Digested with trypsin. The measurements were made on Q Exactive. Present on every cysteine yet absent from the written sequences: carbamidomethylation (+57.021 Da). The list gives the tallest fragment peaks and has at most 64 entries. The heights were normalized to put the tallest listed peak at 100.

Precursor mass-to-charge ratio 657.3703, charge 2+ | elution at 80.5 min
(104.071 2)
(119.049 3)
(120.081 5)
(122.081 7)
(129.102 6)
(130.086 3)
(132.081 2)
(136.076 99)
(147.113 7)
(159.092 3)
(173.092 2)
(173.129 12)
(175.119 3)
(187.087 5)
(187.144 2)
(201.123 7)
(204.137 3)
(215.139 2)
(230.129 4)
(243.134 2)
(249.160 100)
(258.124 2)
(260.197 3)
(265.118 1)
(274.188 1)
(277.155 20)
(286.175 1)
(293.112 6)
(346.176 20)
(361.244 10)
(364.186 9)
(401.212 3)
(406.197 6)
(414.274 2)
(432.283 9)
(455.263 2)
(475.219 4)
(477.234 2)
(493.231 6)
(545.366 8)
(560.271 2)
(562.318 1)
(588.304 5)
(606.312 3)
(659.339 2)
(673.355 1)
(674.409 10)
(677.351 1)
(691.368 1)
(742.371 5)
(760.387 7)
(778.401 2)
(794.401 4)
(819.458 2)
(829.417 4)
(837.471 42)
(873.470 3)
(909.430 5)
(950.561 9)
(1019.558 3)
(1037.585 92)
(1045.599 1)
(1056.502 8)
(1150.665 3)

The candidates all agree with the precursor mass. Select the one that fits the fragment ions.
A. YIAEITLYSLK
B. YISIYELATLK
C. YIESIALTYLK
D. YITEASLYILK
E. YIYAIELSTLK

Which one? B, YISIYELATLK. Per candidate, the matched b and y ions number 7 for A, 12 for B, 9 for C, 6 for D and 6 for E.

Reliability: high
Fragment assignments: y1-H2O 129.102; y1-NH3 130.086; imm(Y) 136.076; y1 147.113; internal-AT 173.092; internal-IS-CO 173.129; internal-TL-CO 187.144; internal-IS 201.123; internal-TL 215.139; internal-EL 243.134; a2 249.160; y2 260.197; internal-YE-CO 265.118; b2 277.155; internal-LAT 286.175; internal-YE 293.112; b3-H2O 346.176; y3 361.244; b3 364.186; internal-IYE 406.197; y4-H2O 414.274; y4 432.283; internal-YELA 477.234; internal-SIYE 493.231; y5 545.366; y6 674.409; y7-H2O 819.458; y7 837.471; y8 950.561; y9 1037.585; y10 1150.665